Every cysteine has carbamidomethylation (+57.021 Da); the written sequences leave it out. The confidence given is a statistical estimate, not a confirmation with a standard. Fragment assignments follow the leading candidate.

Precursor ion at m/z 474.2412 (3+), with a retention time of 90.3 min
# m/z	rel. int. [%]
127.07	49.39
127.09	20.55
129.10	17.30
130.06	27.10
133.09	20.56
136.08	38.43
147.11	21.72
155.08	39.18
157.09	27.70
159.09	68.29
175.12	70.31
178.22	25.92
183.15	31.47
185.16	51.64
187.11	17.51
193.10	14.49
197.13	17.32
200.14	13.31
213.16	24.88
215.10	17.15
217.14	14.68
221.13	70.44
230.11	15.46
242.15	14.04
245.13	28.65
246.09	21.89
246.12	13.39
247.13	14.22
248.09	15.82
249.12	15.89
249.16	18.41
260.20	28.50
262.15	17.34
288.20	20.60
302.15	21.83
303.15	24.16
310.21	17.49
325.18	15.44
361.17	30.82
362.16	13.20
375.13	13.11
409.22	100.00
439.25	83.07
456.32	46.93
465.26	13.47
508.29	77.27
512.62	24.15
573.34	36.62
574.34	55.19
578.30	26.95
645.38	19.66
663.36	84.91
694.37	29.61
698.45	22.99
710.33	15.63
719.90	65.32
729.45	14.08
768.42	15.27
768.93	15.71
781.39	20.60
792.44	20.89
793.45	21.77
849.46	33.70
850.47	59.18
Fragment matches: 175.12 [y1]; 262.15 [y2]; 409.22 [y3]; 508.29 [y4]; 694.37 [y5]; 247.13 [b5 2+]; 245.13 [y2-NH3]; 710.33 [b7-NH3]; 159.09 [imm W]
Best candidate: LGHNAFSWVFSR
Probability: 99%
PTMs: none; Molecular formula: C67H93N19O16; Precursor error: -2.1 ppm; Cleavages seen: 6 of 11; Order taken from the database: L1-A5, F6-S7

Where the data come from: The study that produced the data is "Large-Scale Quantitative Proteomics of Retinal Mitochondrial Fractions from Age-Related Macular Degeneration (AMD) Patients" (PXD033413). Source species: Homo sapiens. Enzyme used for proteolysis: trypsin. MS instrument: Orbitrap Fusion Lumos.